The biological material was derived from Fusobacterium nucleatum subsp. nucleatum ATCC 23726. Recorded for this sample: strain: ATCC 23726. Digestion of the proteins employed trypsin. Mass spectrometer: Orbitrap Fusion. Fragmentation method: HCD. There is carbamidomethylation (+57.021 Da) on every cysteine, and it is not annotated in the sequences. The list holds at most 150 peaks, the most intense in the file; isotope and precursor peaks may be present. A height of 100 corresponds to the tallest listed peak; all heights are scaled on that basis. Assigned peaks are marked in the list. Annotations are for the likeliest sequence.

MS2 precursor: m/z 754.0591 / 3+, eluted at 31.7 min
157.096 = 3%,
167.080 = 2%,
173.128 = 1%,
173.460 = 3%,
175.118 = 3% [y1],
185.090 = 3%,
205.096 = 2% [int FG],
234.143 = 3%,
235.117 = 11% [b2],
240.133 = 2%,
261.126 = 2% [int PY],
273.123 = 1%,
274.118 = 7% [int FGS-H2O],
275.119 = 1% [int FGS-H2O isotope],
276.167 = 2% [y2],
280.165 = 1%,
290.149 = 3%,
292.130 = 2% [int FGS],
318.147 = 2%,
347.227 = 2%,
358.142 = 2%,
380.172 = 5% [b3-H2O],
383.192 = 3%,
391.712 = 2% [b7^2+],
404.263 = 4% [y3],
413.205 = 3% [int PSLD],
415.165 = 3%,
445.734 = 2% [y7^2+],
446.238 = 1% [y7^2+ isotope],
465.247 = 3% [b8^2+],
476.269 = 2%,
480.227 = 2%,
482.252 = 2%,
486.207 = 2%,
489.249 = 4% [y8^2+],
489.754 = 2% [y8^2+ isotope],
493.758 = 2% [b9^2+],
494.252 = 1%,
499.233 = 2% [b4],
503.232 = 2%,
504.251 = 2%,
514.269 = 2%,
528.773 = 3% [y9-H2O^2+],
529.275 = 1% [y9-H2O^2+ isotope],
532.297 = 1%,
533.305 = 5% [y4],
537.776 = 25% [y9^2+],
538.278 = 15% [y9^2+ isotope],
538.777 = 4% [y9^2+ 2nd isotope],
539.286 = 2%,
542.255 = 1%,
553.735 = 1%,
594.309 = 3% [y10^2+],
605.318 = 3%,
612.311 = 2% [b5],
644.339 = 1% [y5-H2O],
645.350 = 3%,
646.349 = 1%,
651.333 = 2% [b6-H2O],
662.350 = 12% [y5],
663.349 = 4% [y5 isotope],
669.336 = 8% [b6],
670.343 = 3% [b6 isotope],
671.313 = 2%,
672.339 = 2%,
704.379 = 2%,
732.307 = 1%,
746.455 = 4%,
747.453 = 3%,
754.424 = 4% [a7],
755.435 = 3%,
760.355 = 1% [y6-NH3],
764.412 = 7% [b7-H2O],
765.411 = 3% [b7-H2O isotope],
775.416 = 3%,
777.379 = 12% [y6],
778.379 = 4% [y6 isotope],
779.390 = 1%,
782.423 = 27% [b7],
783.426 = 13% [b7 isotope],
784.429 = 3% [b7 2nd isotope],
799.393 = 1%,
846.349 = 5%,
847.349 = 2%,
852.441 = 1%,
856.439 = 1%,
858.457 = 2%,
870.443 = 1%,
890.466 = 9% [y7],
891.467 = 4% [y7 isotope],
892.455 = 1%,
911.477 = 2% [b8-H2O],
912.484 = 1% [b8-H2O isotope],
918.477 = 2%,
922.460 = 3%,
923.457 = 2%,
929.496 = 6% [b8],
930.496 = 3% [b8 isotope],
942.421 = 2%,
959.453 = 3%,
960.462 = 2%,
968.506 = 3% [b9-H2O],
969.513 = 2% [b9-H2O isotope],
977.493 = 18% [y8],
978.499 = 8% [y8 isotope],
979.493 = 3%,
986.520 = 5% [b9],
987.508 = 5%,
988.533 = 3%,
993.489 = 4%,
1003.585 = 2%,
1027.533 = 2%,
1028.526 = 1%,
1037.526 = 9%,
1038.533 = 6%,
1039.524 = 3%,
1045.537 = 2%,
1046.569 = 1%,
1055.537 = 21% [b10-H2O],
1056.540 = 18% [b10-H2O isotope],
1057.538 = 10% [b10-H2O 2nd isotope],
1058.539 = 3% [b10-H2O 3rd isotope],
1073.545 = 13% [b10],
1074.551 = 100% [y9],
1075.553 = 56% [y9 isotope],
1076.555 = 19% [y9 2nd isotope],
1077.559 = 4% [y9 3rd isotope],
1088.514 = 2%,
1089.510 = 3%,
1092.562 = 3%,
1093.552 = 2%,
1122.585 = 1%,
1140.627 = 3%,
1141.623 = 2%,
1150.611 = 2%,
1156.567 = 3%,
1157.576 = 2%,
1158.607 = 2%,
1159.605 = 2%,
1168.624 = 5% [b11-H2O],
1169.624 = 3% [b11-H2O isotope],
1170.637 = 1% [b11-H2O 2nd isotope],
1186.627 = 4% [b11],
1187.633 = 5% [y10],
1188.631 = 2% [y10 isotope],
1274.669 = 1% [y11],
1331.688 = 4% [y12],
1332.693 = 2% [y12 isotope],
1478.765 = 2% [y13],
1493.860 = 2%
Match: HPYTLGLFGSIPSLDEEKTR
Posterior probability: 99%
Also possible: nothing close
Modified residues: none
Calculated monoisotopic mass: 2259.1535 Da
Bonds covered: 17 of 19
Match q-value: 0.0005
Stretches of unproven order: H1-P2, Y3-T4